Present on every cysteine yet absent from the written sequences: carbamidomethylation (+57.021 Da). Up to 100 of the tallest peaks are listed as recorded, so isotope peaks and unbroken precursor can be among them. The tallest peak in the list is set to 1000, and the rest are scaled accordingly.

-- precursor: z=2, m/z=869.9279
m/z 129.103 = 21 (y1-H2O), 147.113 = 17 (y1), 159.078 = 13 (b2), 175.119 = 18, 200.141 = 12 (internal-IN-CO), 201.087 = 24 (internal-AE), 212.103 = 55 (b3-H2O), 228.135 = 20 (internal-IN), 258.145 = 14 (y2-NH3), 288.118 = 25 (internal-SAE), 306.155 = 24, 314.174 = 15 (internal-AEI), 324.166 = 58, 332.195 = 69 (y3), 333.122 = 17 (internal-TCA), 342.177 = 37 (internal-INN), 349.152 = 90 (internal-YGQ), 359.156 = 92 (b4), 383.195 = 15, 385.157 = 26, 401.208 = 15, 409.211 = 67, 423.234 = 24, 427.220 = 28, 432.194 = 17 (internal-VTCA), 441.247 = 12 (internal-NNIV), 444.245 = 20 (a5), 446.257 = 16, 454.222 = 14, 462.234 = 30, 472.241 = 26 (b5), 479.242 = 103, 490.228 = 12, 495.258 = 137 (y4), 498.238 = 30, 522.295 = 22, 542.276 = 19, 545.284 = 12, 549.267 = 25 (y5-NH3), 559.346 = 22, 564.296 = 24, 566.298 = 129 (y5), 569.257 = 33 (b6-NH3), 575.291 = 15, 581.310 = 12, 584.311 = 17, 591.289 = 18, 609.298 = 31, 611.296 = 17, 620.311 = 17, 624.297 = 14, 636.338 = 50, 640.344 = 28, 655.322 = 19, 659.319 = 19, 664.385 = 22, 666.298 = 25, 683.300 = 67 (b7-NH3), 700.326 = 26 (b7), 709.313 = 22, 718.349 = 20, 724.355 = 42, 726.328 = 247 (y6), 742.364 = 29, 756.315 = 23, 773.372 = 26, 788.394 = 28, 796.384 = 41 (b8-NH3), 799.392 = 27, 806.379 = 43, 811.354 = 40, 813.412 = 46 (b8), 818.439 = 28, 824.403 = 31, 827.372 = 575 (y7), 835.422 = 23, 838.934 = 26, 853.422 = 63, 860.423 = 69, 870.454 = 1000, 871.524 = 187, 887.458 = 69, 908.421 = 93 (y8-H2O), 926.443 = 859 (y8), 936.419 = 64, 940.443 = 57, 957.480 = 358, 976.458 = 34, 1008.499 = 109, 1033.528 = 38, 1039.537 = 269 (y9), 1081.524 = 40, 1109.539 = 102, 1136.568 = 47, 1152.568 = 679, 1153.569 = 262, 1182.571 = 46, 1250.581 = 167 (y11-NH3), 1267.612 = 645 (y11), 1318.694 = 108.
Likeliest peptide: ASAEINNIVTCAYGQK
How sure: 99%
Other possibilities: none in contention
Mods: only the fixed ones; Elemental formula: C73H119N21O26S; Precursor error: +3.3 ppm; Intensity explained: 46%; Species: Toxoplasma gondii; Order taken from the database: A1-S2, A3-E4, G14-Q15

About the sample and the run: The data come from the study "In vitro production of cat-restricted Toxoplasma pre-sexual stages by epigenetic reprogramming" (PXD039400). The study covers Homo sapiens and Toxoplasma gondii RH. Conditions of this sample: strain: RH AP2XII-1 mAID / AP2XI-2 mAID; material: infected human foreskin fibroblast cells; genotype: AP2XII-1 and AP2XI-2 conditional double knockdown (auxin-inducible degron); treatment: indole-3-acetic acid (AP2 depletion); time: 48 h; medium: DMEM with 10% fetal bovine serum. Proteolytic enzyme: trypsin. Instrument = Q Exactive HF.